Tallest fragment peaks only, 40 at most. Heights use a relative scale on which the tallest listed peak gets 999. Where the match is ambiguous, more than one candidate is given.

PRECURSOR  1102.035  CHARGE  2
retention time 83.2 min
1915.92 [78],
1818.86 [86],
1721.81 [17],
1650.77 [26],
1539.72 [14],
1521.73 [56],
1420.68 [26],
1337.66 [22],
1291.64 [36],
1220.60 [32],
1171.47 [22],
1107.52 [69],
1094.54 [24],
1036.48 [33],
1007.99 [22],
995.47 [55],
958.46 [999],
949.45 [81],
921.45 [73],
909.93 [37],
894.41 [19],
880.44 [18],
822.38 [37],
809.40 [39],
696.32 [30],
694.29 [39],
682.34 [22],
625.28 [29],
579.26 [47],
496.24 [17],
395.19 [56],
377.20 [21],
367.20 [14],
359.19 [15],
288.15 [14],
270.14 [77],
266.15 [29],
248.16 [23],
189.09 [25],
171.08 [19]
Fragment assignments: 171.08 [b2-H2O] | 189.09 [b2] | 248.16 [y2] | 266.15 [int PPA] | 270.14 [b3-H2O] | 288.15 [b3] | 359.19 [y3-H2O] | 367.20 [b4-H2O] | 377.20 [y3] | 395.19 [int PPAE] | 496.24 [int PPAET] | 579.26 [y5] | 625.28 [int PPAETE] | 682.34 [b7] | 694.29 [y6] | 822.38 [y7] | 894.41 [b9-H2O] | 909.93 [y17 2+] | 921.45 [y8] | 949.45 [y18-H2O 2+] | 958.46 [y18 2+] | 1007.99 [y19 2+] | 1036.48 [y9] | 1107.52 [y10] | 1220.60 [y11] | 1291.64 [y12] | 1420.68 [y13] | 1521.73 [y14] | 1650.77 [y15] | 1721.81 [y16] | 1818.86 [y17] | 1915.92 [y18]
What it could be:
1) STVPPAETEAIADVKDSDETK	very strong
Theoretical neutral mass: 2202.0540 Da
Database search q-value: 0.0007
Measured neutral mass: 2202.055 Da
Peptide ends: one end was not made by the enzyme

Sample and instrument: The sample analysed here came from Arabidopsis thaliana. The study asks which proteins are near the Arabidopsis FRIENDLY (FMT) protein during translation, using TurboID proximity labelling. Seedlings expressing Turbo-FMT or the Turbo-YFP control were labelled with biotin, with or without prior cycloheximide to block translation. Biotinylated proteins were purified and identified by LC-MS/MS. Sample details: material: seedlings; time: 8 days growth, 6 h biotin labelling; medium: liquid medium; extract: streptavidin-purified biotinylated proteins, on-bead trypsin digest. The protease used was trypsin. Instrument: Q Exactive Plus.